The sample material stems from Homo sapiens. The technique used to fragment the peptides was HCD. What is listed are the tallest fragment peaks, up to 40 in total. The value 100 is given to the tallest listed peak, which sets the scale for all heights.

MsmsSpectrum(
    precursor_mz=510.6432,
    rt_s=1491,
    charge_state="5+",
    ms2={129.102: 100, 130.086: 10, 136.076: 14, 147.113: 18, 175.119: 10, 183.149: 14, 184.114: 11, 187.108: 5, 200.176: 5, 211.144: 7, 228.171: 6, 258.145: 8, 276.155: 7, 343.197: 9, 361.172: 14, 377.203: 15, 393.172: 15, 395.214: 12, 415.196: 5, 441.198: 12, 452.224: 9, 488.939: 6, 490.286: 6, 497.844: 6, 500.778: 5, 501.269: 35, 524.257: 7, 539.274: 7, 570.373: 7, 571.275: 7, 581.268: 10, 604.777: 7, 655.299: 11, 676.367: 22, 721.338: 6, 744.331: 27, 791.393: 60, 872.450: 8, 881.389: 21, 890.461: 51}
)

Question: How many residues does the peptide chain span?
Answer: 20 amino acid residues.

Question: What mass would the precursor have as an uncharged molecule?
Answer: In daltons, 2548.180, from (m/z − 1.00728) × 5.

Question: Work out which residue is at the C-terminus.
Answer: Arginine [R].

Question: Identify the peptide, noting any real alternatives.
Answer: RTHM[Oxidation]QDLKDVTNNVHYENYR
Confidence: 99%
Could also be: none

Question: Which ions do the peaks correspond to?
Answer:
m/z 136.076: imm Y
m/z 175.119: y1
m/z 343.197: int KDV
m/z 377.203: b3-18
m/z 393.172: b6^2
m/z 395.214: b3
m/z 441.198: y6^2
m/z 452.224: y3
m/z 497.844: parent-64^5
m/z 571.275: b9^2
m/z 581.268: y4
m/z 604.777: y9^2
m/z 655.299: y10^2
m/z 721.338: b6-64
m/z 744.331: y5
m/z 881.389: y6

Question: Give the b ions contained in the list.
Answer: b3, b6 and b9.

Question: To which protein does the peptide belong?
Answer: Septin-7 (SEPTIN7, Q16181), residues 291 to 310.

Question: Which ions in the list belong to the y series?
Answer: y1, y3, y4, y5, y6, y9 and y10.

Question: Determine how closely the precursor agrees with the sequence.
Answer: The calculated m/z is 510.6448, so the error is -3.2 ppm.